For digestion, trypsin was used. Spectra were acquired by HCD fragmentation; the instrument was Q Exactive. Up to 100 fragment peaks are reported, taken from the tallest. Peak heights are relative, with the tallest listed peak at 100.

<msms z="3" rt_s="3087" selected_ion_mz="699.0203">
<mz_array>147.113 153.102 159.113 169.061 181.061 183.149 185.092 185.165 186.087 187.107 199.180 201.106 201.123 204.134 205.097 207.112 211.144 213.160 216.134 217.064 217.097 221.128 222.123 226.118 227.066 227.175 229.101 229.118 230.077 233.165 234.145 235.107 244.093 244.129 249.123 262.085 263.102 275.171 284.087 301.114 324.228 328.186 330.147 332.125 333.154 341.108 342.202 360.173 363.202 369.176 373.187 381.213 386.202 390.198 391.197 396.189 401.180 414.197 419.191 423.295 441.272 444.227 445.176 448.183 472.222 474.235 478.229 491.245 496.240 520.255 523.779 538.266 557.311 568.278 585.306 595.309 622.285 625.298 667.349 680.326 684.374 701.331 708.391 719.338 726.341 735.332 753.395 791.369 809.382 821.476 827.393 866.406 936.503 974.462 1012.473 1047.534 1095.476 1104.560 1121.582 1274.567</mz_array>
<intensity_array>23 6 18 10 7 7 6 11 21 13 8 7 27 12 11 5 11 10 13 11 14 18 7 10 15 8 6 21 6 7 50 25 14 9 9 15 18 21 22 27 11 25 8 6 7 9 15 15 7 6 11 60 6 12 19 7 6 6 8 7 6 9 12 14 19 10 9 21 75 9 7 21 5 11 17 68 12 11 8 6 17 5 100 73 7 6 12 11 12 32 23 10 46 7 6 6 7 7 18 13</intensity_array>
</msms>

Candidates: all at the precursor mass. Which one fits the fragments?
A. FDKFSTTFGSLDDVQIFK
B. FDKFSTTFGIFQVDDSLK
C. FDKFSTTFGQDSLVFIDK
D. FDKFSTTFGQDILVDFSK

FDKFSTTFGQDILVDFSK (D). Count the b and y ions that match: 11 for A, 10 for B, 13 for C and 18 for D.

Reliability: confident
Ion assignments: y1 = 147.113 | y2 = 234.145 | y3 = 381.213 | y4 = 496.240 | y5 = 595.309 | y6 = 708.391 | y7 = 821.476 | y8 = 936.503 | y10 = 1121.582 | b2 = 263.102 | b3 = 391.197 | b4 = 538.266 | b5 = 625.298 | b6 = 726.341 | b7 = 827.393 | b7²⁺ = 414.197 | b8 = 974.462 | b11 = 1274.567 | y2-H2O = 216.134 | y4-H2O = 478.229 | y9-NH3 = 1047.534 | y9-H2O²⁺ = 523.779 | y10-NH3 = 1104.560 | b3-H2O = 373.187 | b4-H2O = 520.255 | b7-H2O = 809.382 | a2 = 235.107 | a3 = 363.202 | int LV-CO = 185.165 | int GQ = 186.087 | int IL-CO = 199.180 | int DI-CO = 201.123 | int FG = 205.097 | int LV = 213.160 | int TF-CO = 221.128 | int IL = 227.175 | int DI = 229.118 | int QD = 244.093 | int DK = 244.129 | int TF = 249.123 | int GQD = 301.114 | int LVD = 328.186 | int FGQ = 333.154 | int DIL = 342.202 | int DILV = 441.272 | int FGQD = 448.183
Likely also present: M(+15.99)NPLLVSVEDNFPMTDAGK (3+), giving y2 = 204.134 | b2 = 262.085 | y3 = 275.171 | y4 = 390.198 | b4 = 472.222 | y5 = 491.245 | b5 = 585.306 | y6 = 622.285 | b6 = 684.374 | y7 = 719.338 | y8 = 866.406 | y10 = 1095.476